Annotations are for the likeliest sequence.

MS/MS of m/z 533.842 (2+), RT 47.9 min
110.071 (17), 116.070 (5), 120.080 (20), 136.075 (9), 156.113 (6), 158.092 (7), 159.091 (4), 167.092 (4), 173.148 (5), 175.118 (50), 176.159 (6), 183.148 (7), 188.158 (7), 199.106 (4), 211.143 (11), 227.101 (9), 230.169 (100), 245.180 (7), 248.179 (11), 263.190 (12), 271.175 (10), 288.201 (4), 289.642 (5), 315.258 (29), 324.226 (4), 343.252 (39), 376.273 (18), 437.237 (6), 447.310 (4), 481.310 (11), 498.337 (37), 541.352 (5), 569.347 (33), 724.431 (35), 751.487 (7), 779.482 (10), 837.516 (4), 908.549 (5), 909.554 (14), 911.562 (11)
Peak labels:
175.12  y1
288.20  y2
498.34  y4
724.43  y6
343.25  b1
569.35  b3
779.48  b5
158.09  y1-17
271.18  y2-17
481.31  y4-17
315.26  a1
541.35  a3
751.49  a5
183.15  internal PL-28
199.11  internal PE-28
211.14  internal PL
227.10  internal PE
324.23  internal PLL
437.24  internal PEPL
230.17  whole tag
Peptide call: (tmt)-LPEPLLR (prob. 98%)
Modified residues: a TMT 6/10/11-plex tag on the N-terminus | Chemical formula: C47[13C]4H88N11[15N]O12 | Cleavages seen: 4 of 6 | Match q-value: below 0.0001 | Protein: Mucosa-associated lymphoid tissue lymphoma translocation protein 1 homolog (Malt1, Q2TBA3) | Residues: 39-45

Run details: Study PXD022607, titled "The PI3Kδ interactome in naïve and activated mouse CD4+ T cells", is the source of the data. Sample source (organism): Mus musculus. Conditions of this sample: material: CD4+ T cell blasts; extract: streptavidin affinity purification; mixed: p110δ-AviTag vs control pull-down, unstimulated vs TCR-stimulated. Enzymatic digestion was performed using trypsin. MS2 spectra: HCD, acquired on Q Exactive Plus.